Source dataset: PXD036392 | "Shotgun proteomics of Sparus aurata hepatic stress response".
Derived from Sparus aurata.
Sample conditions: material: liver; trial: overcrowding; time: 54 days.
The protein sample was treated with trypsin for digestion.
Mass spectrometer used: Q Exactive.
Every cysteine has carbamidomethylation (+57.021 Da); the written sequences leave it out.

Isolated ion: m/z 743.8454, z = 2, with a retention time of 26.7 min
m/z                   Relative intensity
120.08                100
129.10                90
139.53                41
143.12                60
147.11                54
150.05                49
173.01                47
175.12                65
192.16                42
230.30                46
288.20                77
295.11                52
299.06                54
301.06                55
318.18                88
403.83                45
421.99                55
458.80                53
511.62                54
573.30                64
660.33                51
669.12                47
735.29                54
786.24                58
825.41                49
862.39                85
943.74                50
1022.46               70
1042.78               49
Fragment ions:
* 147.11 = y1
* 573.30 = y6
* 660.33 = y7
* 1022.46 = y11
* 318.18 = b3
* 129.10 = y1-H2O
* 143.12 = a2
* 120.08 = imm. F
Proposed peptide: AVFM(ox)SSTSSPSGANK
Assignment confidence: highly likely
Chemical formula: C61H99N17O24S
Calculated mass: 1485.6770 Da
Backbone bonds with an ion: 5 of 14
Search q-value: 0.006
From protein: E3 UFM1-protein ligase 1 (UFL1, A0A671U920)
Position in protein: 524-538
Species: Sparus aurata
Measured neutral mass: 1485.676 Da
Order not fixed by the main ion series: A1-F3, S5-S8, P10-N14